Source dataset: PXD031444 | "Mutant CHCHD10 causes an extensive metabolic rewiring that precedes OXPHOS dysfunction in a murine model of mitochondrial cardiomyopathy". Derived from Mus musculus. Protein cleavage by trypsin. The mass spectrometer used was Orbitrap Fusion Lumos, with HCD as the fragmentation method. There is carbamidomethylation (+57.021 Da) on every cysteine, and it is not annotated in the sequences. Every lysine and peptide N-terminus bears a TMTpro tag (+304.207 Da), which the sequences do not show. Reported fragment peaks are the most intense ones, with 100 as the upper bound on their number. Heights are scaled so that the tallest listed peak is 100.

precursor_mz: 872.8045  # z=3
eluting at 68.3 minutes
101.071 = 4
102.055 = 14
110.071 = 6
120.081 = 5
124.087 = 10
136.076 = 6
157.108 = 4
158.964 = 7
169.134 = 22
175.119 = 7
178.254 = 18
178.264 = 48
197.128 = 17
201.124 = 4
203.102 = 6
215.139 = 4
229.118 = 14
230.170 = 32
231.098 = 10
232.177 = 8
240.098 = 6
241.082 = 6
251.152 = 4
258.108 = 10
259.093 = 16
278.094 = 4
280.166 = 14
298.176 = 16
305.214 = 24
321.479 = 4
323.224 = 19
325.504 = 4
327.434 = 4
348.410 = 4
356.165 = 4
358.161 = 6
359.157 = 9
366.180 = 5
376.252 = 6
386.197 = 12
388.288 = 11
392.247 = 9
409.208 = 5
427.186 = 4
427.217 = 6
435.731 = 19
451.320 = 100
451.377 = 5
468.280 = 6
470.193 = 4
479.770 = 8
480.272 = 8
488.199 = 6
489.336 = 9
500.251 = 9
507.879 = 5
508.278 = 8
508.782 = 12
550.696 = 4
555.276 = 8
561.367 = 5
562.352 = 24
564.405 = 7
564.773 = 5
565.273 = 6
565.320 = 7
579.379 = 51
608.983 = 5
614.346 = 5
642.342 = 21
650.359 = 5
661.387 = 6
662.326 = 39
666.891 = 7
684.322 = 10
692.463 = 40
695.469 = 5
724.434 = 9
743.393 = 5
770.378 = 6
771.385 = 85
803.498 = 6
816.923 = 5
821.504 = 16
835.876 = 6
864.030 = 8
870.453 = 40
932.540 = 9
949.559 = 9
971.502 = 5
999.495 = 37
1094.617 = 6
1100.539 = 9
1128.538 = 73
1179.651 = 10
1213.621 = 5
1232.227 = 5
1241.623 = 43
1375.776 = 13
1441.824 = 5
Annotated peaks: {"imm(Q)": 101.071, "imm(E)": 102.055, "imm(Y)": 136.076, "int. PV-CO": 169.134, "int. PV": 197.128, "int. VT": 201.124, "int. TE-CO": 203.102, "int. EV": 229.118, "int. TE": 231.098, "int. EQ-H2O": 240.098, "int. EE-H2O": 241.082, "int. EQ": 258.108, "int. EE": 259.093, "int. PVT-H2O": 280.166, "int. PVT": 298.176, "whole tag": 305.214, "int. EVE": 358.161, "int. TEQ": 359.157, "b1": 392.247, "int. PVTE": 427.217, "y1": 451.320, "int. TEQE": 488.199, "int. PVTEQ": 555.276, "y2-H2O": 561.367, "y2-NH3": 562.352, "y2": 579.379, "a3": 614.346, "b3": 642.342, "int. PVTEQE": 684.322, "y3": 692.463, "a4": 743.393, "b4": 771.385, "y4-H2O": 803.498, "y4": 821.504, "b5": 870.453, "y5-NH3": 932.540, "y5": 949.559, "a6": 971.502, "b6": 999.495, "a7": 1100.539, "b7": 1128.538, "y7": 1179.651, "a8": 1213.621, "b8": 1241.623, "y9": 1375.776}
Plausible peptides:
  SSYEVEELPVTEQELQK	99%
Formula: C103[13C]14H188N22[15N]4O40
Error: +3.4 ppm
Matched intensity: 64%
Cleavages seen: 13 of 16
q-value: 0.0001
Species: Mus musculus
Neutral mass: 2615.392 Da